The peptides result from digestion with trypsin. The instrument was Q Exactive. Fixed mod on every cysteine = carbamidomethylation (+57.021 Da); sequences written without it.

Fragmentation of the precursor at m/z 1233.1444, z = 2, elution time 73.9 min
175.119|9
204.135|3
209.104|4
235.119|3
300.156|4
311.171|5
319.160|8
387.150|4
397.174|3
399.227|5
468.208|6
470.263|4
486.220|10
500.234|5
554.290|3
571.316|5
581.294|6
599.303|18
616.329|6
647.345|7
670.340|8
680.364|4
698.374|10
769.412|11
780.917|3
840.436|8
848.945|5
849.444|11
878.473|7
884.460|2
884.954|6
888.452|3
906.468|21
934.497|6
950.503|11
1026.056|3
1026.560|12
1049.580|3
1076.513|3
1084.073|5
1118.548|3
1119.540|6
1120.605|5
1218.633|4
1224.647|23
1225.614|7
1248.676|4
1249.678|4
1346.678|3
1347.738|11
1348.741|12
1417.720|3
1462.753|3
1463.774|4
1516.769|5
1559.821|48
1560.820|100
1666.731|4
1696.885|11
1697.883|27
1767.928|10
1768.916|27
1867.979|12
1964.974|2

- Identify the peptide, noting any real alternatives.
  EAVDALVAHPDVQAVGFVGSSAVAR
Probability correct: 99%

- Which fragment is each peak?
  1559.821 -> y16+; 1224.647 -> prec-NH3++; 906.468 -> b9+; 599.303 -> b6+; 1348.741 -> y14+ 13C; 950.503 -> y10+; 1347.738 -> y14+; 1696.885 -> y17+; 769.412 -> b8+; 486.220 -> b5+; 698.374 -> b7+; 1767.928 -> y18+; 175.119 -> y1+; 840.436 -> y17-NH3++; 647.345 -> y7+; 878.473 -> a9+; 468.208 -> b5-H2O+; 616.329 -> y13-NH3++; 581.294 -> b6-H2O+; 1120.605 -> y12+; 399.227 -> internal VDAL; 848.945 -> y17++; 1249.678 -> y13+ 13C; 1248.676 -> y13+; 300.156 -> b3+; 209.104 -> internal AH; 680.364 -> b7-H2O+; 1118.548 -> b11+; 1049.580 -> y11+; 888.452 -> b9-H2O+; 235.119 -> internal HP; 1026.056 -> y21++; 1462.753 -> y15+; 397.174 -> b4-H2O+; 884.460 -> y18++